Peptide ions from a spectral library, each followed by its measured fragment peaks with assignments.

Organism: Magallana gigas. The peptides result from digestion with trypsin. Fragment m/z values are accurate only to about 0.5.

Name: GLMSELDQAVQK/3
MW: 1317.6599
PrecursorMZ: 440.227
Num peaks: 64
143.1 5 a2
147.1 5 y1
171.1 6 b2
217.1 3
234.1 11
257.2 6 y2-18
258.2 3
262.1 7
275.3 3 y2
285.2 2
287.3 2
302.2 7 b3
316.2 3
337.6 3
344.6 6
349.6 2
374.2 14 y3
375.3 4 y3 iso1
383.4 2
392.6 3
401.5 4
402.6 3
405.9 2
415.4 8
420.8 9
422.3 3
423.3 4
424.5 3
428.8 29 b8-18^2
429.4 57
430.4 3
431.4 5
445.2 5 y4
446.3 2
464.4 6
465.8 3 y8^2
471.2 3
473.3 10 b9^2
480.3 23
500.3 7
509.3 16 y9^2
511.9 2
513.9 3
518.2 7 b5
519.2 2 b5 iso1
522.8 11 b10^2
529.8 100
557.5 3
565.9 16 y10-18^2
573.2 11 y5
574.9 79 y10^2
575.8 6
577.9 7
586.7 10 b11^2
587.3 8
603.5 11
608.5 11
613.2 2
631.2 6
643.4 4
688.3 3 y6
746.3 5 b7
874.4 2 b8
945.3 3 b9
Est. probability: 0.99